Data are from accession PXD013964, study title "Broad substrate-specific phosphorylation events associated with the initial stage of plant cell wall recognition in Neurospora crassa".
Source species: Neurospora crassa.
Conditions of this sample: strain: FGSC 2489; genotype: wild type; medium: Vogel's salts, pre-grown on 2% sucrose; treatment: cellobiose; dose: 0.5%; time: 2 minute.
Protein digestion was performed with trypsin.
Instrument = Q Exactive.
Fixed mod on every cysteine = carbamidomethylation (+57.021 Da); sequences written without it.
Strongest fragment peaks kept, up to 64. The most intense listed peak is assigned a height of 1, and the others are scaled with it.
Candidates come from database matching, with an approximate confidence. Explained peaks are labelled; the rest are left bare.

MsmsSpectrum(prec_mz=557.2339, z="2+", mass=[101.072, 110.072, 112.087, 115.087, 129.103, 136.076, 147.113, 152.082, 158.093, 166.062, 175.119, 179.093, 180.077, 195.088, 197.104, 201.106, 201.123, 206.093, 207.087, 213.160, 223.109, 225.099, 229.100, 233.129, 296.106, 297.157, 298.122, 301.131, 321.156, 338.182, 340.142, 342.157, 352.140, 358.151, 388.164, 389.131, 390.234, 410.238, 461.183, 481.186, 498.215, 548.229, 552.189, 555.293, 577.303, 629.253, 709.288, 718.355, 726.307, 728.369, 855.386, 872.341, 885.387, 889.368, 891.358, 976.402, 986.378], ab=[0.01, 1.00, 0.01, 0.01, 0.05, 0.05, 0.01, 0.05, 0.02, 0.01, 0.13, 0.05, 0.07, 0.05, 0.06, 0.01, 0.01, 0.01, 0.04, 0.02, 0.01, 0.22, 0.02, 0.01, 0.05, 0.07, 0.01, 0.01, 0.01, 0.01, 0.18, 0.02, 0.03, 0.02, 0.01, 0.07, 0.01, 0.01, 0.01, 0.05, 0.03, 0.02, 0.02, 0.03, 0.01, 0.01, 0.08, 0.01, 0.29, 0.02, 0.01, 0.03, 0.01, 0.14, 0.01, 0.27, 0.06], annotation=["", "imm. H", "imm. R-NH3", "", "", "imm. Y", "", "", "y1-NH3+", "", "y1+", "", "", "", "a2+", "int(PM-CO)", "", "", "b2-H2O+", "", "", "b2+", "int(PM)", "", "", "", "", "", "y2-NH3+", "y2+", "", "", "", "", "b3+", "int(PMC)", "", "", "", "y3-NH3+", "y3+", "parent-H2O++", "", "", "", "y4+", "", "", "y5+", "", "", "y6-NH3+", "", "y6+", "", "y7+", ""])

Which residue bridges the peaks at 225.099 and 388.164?
The residue mass of tyrosine (Y) is 163.063, which matches the gap of 163.065.

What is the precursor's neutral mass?
1112.453 Da. Working: subtract the proton mass 1.00728 from the m/z, then multiply by 2.

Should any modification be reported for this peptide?
No modifications to list.

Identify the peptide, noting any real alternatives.
1. HSYPMCYR (confident)

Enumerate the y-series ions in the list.
y1, y2, y3, y4, y5, y6 and y7.

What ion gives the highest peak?
At m/z 110.072 the ion is imm. H, which denotes the immonium ion of histidine.

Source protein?
Isoleucine--tRNA ligase, cytoplasmic (NCU03575, Q1K4T0), residues 391 to 398.